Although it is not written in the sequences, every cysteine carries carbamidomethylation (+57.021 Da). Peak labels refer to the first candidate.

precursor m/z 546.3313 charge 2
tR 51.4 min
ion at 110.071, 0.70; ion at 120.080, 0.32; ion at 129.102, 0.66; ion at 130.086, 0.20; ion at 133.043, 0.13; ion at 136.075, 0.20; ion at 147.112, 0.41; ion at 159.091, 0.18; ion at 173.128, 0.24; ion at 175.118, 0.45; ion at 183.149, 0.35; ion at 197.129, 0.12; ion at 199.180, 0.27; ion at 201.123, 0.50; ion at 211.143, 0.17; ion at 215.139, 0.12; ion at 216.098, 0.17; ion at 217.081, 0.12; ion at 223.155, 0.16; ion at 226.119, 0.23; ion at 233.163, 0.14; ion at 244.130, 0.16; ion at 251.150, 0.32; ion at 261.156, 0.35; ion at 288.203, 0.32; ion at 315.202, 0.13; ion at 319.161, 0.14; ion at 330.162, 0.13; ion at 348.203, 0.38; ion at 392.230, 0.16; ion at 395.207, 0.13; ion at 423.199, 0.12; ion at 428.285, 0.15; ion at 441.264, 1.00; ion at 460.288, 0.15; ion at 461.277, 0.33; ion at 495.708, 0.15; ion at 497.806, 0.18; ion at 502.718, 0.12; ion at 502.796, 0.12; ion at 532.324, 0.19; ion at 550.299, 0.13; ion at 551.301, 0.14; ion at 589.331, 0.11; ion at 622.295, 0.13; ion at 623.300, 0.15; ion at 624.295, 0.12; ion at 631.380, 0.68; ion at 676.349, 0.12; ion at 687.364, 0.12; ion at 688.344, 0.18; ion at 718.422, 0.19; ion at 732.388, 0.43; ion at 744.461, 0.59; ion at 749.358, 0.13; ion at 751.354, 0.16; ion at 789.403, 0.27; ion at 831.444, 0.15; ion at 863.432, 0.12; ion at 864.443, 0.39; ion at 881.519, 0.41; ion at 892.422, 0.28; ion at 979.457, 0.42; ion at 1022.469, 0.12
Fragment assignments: y8^2 = 441.264, imm H = 110.071, y1-18 = 129.102, y7 = 744.461, y1 = 147.112, y8 = 881.519, b3 = 348.203, a2 = 183.149, y2 = 261.156, y1-17 = 130.086, b5 = 532.324, b7 = 718.422, y9^2 = 497.806, b2 = 211.143, y2-17 = 244.130
Ranked matches:
1. PLHLAVSLNK | very strong
Formula: C50H86N14O13; Calculated monoisotopic mass: 1090.6499 Da; Precursor error: -1.7 ppm; Share of listed intensity explained: 37%; Bond coverage: 7 of 9; Source protein: S-arrestin (SAG, P10523); Position in protein: 206-215; Taxon: Homo sapiens; Order taken from the database: L4-A5, V6-S7

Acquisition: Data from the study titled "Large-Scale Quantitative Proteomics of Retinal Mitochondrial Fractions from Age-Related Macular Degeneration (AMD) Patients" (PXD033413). The sample was prepared from Homo sapiens. Peptides were produced with trypsin as the protease. Analysis was carried out on Orbitrap Fusion Lumos.